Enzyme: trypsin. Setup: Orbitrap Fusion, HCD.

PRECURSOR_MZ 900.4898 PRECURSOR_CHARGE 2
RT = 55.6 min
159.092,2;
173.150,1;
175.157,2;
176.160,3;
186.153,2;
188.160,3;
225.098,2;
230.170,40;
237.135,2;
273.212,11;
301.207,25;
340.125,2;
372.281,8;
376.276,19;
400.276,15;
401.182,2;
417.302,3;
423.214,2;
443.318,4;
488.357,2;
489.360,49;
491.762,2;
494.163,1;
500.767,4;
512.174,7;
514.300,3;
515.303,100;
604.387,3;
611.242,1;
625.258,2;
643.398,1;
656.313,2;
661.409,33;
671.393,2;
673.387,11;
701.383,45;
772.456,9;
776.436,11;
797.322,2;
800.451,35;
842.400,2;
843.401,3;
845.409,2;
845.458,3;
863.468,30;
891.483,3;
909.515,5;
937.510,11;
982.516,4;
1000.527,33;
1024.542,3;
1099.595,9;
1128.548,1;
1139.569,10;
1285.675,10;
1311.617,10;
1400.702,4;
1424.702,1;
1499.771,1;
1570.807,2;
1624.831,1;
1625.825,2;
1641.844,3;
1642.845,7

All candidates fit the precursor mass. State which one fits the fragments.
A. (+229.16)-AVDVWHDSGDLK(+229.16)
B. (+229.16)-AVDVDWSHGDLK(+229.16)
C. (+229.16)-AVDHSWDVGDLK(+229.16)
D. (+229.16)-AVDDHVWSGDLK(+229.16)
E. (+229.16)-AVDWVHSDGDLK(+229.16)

E
Matched b and y ions by option: 19 for A, 14 for B, 14 for C, 14 for D and 23 for E.

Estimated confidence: 0.99
Ions assigned:
159.09 → imm. W
225.10 → internal HS
230.17 → intact tag
237.14 → internal VH
273.21 → a(1)
301.21 → b(1)
340.13 → internal HSD
372.28 → a(2)
376.28 → y(1)
400.28 → b(2)
401.18 → internal VDW
423.21 → internal WVH
489.36 → y(2)
491.76 → y(7)-18(2+)
500.77 → y(7)(2+)
515.30 → b(3)
604.39 → y(3)
643.40 → y(4)-18
656.31 → b(10)(2+)
661.41 → y(4)
673.39 → a(4)
701.38 → b(4)
772.46 → a(5)
776.44 → y(5)
800.45 → b(5)
845.46 → y(6)-18
863.47 → y(6)
891.48 → prec-18(2+)
909.52 → a(6)
937.51 → b(6)
982.52 → y(7)-18
1000.53 → y(7)
1024.54 → b(7)
1099.60 → y(8)
1139.57 → b(8)
1285.68 → y(9)
1311.62 → b(10)
1400.70 → y(10)
1424.70 → b(11)
1499.77 → y(11)